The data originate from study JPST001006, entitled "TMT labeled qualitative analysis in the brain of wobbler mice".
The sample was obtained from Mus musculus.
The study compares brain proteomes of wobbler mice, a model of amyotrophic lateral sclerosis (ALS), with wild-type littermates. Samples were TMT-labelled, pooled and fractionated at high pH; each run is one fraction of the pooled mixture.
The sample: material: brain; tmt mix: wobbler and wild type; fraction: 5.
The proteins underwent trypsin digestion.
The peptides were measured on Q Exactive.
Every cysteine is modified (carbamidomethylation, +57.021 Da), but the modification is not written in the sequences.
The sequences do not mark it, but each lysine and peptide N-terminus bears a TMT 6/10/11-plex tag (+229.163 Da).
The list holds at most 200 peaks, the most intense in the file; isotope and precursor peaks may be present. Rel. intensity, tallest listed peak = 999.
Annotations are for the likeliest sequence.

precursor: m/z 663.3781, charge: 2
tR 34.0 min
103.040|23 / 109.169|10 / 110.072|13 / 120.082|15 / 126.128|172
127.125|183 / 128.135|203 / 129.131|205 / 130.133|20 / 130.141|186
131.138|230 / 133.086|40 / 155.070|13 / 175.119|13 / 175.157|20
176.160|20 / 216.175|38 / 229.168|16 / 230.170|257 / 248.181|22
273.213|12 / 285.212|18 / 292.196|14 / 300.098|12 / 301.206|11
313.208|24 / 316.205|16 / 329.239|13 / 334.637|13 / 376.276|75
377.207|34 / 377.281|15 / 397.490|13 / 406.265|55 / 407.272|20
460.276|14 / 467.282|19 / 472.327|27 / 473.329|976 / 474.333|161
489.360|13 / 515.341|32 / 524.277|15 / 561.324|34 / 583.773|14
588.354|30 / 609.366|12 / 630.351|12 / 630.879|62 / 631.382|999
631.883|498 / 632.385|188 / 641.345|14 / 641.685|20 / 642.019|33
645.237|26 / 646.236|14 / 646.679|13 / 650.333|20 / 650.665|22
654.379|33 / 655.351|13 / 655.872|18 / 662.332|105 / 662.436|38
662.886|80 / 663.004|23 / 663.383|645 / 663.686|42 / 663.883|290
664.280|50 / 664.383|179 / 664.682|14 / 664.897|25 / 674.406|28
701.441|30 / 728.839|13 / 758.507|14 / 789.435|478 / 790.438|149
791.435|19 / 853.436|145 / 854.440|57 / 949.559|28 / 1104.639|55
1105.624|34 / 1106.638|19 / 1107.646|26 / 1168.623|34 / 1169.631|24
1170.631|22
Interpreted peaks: y1 +K at 376.276 | y2 +P at 473.329 | y3 +D at 588.354 | y4 +I at 701.441 | y6 +FT at 949.559 | b1 +M[Oxidation] at 377.207 | b2 +F at 524.277 | b5 +TID at 853.436 | b2-CH4SO at 460.276 | b3-CH4SO at 561.324 | b4-CH4SO at 674.406 | b5-CH4SO at 789.435 | p-CH4SO(2+) at 631.382 | p-H2O(2+) at 654.379 | p(2+) at 663.383 | imm. F at 120.082 | cleaved tag at 230.170 | reporter at 126.128 | reporter at 127.125 | reporter at 128.135 | reporter at 129.131 | reporter at 130.133 | reporter at 130.141 | reporter at 131.138 | y1+i at 377.281 | y2+i at 474.333 | p-CH4SO(2+)+i at 631.883 | p-CH4SO(2+)+2i at 632.385 | p(2+)+i at 663.883 | p(2+)+2i at 664.383 | b5-CH4SO+i at 790.438 | b5-CH4SO+2i at 791.435 | b5+i at 854.440
Proposed peptides:
1. M[Oxidation]FTIDPK, probability 99%
Modified residues: oxidation on M1
Molecular formula: C55[13C]8H102N10[15N]2O16S
Monoisotopic mass: 1324.7467 Da
Precursor mass error: -3.8 ppm
Intensity explained: 82%
Protein's organism: Mus musculus
Observed mass: 1324.742 Da